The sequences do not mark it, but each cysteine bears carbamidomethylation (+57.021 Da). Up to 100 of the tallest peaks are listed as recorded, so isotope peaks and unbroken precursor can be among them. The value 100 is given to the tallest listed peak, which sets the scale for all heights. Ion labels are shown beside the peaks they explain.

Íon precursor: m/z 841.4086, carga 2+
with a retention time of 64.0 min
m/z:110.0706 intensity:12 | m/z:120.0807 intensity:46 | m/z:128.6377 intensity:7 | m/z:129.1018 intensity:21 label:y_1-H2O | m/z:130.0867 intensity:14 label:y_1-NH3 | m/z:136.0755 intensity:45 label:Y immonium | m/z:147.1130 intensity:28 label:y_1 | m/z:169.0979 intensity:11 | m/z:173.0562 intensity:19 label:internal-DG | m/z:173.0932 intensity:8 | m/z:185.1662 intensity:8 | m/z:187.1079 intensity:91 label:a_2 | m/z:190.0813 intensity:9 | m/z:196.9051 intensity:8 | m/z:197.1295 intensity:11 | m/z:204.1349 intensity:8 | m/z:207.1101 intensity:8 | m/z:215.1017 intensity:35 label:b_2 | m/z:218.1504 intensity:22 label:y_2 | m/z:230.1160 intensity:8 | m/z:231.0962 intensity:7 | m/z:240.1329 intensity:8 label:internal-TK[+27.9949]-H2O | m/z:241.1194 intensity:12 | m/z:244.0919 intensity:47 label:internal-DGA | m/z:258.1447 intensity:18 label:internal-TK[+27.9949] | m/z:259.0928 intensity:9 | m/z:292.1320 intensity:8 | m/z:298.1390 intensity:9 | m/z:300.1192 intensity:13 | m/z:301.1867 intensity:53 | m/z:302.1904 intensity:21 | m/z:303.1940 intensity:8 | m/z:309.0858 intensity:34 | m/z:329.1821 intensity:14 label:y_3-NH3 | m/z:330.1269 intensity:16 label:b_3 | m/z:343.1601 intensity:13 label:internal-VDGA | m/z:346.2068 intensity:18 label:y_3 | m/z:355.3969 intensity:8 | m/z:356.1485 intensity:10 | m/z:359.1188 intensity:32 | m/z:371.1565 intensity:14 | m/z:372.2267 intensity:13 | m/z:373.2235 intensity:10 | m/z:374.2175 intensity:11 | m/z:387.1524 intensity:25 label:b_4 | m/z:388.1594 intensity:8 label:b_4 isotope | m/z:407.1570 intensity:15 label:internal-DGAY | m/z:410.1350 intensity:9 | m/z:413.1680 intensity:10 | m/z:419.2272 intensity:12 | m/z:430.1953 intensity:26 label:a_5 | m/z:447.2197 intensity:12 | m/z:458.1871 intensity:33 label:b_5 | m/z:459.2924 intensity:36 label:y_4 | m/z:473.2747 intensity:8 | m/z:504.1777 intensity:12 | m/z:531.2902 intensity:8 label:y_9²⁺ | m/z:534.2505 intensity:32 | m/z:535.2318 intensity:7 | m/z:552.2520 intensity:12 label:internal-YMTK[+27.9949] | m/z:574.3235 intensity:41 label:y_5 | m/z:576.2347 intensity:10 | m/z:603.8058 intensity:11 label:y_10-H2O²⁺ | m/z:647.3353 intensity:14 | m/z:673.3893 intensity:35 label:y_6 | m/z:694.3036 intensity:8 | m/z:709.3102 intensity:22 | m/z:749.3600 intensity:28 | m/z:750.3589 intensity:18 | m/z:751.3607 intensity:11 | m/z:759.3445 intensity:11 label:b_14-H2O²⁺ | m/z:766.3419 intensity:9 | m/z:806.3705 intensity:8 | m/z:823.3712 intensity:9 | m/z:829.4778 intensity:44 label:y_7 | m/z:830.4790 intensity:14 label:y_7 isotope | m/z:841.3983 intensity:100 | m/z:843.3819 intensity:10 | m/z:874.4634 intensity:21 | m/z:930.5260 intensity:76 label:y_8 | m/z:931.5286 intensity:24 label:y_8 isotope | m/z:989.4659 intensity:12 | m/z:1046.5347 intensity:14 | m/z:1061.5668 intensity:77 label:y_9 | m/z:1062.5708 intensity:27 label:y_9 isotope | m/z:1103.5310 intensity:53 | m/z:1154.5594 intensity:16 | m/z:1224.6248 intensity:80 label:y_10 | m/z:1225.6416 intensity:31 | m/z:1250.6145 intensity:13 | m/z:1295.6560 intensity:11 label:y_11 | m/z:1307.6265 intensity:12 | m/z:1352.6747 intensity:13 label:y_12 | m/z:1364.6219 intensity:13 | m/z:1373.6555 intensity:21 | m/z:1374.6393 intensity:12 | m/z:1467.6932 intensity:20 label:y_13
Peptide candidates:
#1 DVDGAYMTK[+27.9949]VDLQAK	high, 90%
Share of listed intensity explained: 52%
Cleavages seen: 13 of 14
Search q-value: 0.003
Species: Homo sapiens
Observed mass: 1680.803 Da

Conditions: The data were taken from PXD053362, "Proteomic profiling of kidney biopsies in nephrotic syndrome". Taxonomy: Homo sapiens. The sample: material: laser-microdissected kidney biopsy tissue (FFPE); clinical group: idiopathic nephrotic syndrome. Digestion: trypsin. The measurements used Orbitrap Exploris 480 as the mass spectrometer and HCD for fragmentation.